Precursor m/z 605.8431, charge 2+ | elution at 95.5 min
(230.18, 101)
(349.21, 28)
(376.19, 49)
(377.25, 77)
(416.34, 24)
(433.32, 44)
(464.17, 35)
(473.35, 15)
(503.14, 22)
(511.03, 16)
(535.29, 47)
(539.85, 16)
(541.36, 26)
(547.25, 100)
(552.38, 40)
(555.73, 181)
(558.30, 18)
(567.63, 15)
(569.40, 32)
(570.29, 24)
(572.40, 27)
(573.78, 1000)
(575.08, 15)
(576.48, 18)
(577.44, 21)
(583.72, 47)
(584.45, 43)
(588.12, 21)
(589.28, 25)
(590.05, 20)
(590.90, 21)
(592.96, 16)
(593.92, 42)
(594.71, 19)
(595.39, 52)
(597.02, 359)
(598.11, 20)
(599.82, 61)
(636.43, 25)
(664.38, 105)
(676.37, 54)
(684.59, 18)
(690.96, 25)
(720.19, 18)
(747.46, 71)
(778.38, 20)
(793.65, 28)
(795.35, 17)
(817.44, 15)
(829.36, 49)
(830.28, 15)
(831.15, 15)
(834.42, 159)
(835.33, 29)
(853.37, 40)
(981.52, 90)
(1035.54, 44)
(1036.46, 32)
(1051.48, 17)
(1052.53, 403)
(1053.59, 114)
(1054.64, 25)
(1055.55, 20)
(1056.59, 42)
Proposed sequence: (+229.16)-FSAENGK(+229.16)
Confidence in the match: confident
Mass error: -3.5 ppm; Bonds covered: 6 of 6; Species: Rattus norvegicus; Precursor neutral mass: 1209.672 Da; Peptide ends: one end was not made by the enzyme
Fragment matches:
y1 376.19
y2 433.32
y3 547.25
y4 676.37
y5 747.46
y6 834.42
b1 377.25
b2 464.17
b3 535.29
b4 664.38
b5 778.38
y2-NH3 416.34
a1 349.21
p-H2O²⁺ 597.02

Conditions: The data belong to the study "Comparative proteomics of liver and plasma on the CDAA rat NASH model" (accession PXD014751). Sampled organism(s): Rattus norvegicus. Conditions of this sample: strain: Han Wistar (RjHan:WI); time: 12 weeks on diet; diet: CDAA and CSAA animals mixed in one TMT plex. Enzymatic digestion was performed using trypsin. The mass spectrometer used was Orbitrap Fusion Lumos, with CID as the fragmentation method. Fragment masses are of low resolution, good to about 0.5 m/z.